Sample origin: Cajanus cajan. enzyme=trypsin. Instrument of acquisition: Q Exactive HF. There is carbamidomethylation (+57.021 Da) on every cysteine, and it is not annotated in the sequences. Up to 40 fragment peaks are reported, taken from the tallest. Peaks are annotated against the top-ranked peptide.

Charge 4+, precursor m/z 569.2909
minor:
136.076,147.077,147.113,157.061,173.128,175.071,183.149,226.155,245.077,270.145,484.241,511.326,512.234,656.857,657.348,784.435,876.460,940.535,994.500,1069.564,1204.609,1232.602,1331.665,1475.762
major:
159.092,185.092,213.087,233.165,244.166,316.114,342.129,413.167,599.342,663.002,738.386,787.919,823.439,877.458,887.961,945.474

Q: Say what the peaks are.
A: 136.076: imm. Y, 147.077: a(2), 147.113: y(1), 157.061: b(2)-H2O, 159.092: imm. W, 175.071: b(2), 185.092: internal PD-CO, 213.087: internal PD, 226.155: y(2)-H2O, 244.166: y(2), 245.077: internal DE, 270.145: b(3)-H2O, 316.114: internal DEA, 342.129: internal PDE, 413.167: internal PDEA, 512.234: internal PDEAV, 599.342: y(10)++, 656.857: y(11)++, 663.002: y(17)+++, 738.386: y(12)++, 784.435: y(7), 787.919: y(13)++, 823.439: y(14)++, 887.961: y(15)++, 940.535: y(8), 945.474: y(16)++, 1475.762: y(12)

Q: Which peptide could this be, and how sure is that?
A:
* SSLPDEAVYDKERPGVTWPK [0.99]

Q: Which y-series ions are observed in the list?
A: y1, y2, y7, y8, y10, y11, y12, y13, y14, y15, y16 and y17.

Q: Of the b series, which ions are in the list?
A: b2.

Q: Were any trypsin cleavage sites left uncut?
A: 1 skipped, after K11.